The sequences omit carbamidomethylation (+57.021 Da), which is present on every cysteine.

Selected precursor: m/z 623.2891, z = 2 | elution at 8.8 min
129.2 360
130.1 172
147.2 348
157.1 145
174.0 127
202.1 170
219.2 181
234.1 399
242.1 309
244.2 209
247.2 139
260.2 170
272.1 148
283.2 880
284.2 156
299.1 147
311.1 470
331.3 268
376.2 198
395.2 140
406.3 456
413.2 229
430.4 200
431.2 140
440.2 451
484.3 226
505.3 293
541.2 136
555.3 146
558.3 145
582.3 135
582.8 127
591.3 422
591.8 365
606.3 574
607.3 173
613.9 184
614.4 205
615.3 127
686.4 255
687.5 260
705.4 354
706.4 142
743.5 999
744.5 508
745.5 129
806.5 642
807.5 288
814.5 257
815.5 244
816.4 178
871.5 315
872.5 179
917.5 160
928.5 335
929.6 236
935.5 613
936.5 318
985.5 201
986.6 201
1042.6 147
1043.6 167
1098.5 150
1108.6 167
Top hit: M(+15.99)YETVTVGDSK 99%
Modifications: oxidation on M1
Theoretical neutral mass: 1244.5595 Da
Bonds covered: 9 of 10
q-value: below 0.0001
Order not fixed by the main ion series: G8-D9
Fragment matches: 147.2 is y1, 234.1 is y2, 406.3 is y4, 505.3 is y5, 606.3 is y6, 705.4 is y7, 806.5 is y8, 935.5 is y9, 1098.5 is y10, 311.1 is b2, 440.2 is b3, 541.2 is b4, 129.2 is y1-18, 917.5 is y9-18, 283.2 is a2, 614.4 is parent-18^2, 607.3 is y6+i, 706.4 is y7+i, 807.5 is y8+i, 936.5 is y9+i

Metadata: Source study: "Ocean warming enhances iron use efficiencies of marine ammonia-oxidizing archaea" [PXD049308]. Derived from Nitrosopumilus maritimus SCM1. Sample conditions: strain: SCM1; material: whole cells; medium: trace metal clean medium with 1 mM ammonia. Proteins were cut into peptides with trypsin. Acquisition instrument: Orbitrap Fusion. Fragment masses are of low resolution, good to about 0.5 m/z.